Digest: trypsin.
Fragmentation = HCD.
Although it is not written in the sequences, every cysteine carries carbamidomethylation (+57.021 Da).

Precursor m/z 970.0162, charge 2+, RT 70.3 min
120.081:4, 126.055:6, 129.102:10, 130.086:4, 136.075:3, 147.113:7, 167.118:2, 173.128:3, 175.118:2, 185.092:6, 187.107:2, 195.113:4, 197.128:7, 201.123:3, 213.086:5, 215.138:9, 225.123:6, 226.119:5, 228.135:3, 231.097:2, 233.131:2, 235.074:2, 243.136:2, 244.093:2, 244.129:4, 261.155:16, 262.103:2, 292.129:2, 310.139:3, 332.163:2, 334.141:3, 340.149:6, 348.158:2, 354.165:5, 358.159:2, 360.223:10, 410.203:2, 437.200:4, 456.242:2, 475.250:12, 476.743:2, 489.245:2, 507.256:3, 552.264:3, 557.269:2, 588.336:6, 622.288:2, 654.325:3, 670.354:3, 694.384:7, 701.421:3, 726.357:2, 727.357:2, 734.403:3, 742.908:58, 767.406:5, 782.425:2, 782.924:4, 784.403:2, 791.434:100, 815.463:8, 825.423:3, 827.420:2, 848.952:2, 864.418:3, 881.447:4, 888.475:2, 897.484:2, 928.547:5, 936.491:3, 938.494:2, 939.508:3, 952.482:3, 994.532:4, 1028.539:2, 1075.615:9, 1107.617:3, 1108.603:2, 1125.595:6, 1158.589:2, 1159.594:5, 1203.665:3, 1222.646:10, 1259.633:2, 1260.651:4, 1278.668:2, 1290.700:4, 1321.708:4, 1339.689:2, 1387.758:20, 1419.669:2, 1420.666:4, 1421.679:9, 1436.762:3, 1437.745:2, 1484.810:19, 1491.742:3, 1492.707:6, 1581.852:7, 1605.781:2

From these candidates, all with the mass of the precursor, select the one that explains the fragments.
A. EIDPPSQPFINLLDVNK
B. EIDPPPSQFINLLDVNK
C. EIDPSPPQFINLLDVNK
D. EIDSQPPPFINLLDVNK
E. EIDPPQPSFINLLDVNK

B. Matched b and y ion counts: 20 for A, 22 for B, 18 for C, 15 for D and 20 for E.

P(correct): 99%
Assigned peaks: 120.081 imm(F), 129.102 y1-18, 130.086 y1-17, 147.113 y1, 167.118 internal-PP-28, 185.092 internal-PS, 195.113 internal-PP, 213.086 internal-DP, 215.138 a2, 225.123 b2-18, 228.135 internal-IN, 243.136 b2, 244.129 y2-17, 261.155 y2, 310.139 internal-DPP, 340.149 b3-18, 358.159 b3, 360.223 y3, 410.203 internal-PPSQ, 437.200 b4-18, 456.242 internal-NLLD, 475.250 y4, 507.256 internal-PPPSQ, 552.264 b5, 557.269 internal-PPSQF, 588.336 y5, 654.325 internal-PPPSQF, 670.354 internal-PPSQFI, 694.384 y12^2+, 701.421 y6, 734.403 y13-17^2+, 742.908 y13^2+, 782.425 y14-18^2+, 782.924 y14-17^2+, 791.434 y14^2+, 815.463 y7, 848.952 y15^2+, 864.418 b8, 928.547 y8, 1075.615 y9, 1203.665 y10, 1290.700 y11, 1387.758 y12, 1484.810 y13, 1581.852 y14